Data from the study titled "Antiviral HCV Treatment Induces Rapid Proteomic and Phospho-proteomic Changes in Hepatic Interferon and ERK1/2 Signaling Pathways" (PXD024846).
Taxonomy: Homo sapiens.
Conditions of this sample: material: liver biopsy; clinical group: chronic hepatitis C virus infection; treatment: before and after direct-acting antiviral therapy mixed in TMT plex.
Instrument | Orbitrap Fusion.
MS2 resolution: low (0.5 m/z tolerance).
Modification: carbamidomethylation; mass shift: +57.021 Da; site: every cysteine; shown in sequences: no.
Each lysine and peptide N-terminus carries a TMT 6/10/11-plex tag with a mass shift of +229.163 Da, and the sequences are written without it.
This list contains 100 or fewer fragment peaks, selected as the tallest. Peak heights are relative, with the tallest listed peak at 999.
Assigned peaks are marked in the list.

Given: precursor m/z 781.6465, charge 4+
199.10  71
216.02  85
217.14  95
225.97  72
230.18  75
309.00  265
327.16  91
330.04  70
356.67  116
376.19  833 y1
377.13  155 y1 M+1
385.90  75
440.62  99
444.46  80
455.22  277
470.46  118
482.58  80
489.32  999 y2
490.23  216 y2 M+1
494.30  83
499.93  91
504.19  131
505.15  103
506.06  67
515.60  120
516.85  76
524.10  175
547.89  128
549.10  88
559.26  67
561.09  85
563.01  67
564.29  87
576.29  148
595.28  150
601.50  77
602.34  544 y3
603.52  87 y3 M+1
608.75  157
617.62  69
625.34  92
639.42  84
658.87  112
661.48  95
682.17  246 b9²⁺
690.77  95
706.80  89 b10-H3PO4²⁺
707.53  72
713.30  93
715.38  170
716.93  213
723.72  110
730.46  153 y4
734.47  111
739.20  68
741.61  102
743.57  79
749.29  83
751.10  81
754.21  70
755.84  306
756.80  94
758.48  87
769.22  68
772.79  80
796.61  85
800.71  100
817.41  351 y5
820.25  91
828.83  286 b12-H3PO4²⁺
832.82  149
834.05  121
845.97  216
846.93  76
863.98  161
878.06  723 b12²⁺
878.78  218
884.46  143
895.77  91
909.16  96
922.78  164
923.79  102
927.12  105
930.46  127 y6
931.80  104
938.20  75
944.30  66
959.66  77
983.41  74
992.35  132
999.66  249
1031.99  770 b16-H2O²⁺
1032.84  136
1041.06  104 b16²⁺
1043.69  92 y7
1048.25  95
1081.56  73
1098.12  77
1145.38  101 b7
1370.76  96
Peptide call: RANS[Phospho]YEDAM[Oxidation]M[Oxidation]PFPGATIISQLLK (prob. 98%)
Formula: C129[13C]8H222N31[15N]2O43PS2; Theoretical neutral mass: 3122.5587 Da; Explained intensity: 39%; Bonds covered: 10 of 22; Source protein: Prospero homeobox protein 1 (PROX1, Q92786); Measured neutral mass: 3122.557 Da; Order taken from the database: R1-D7, A8-M9, M10-F12, P13-T16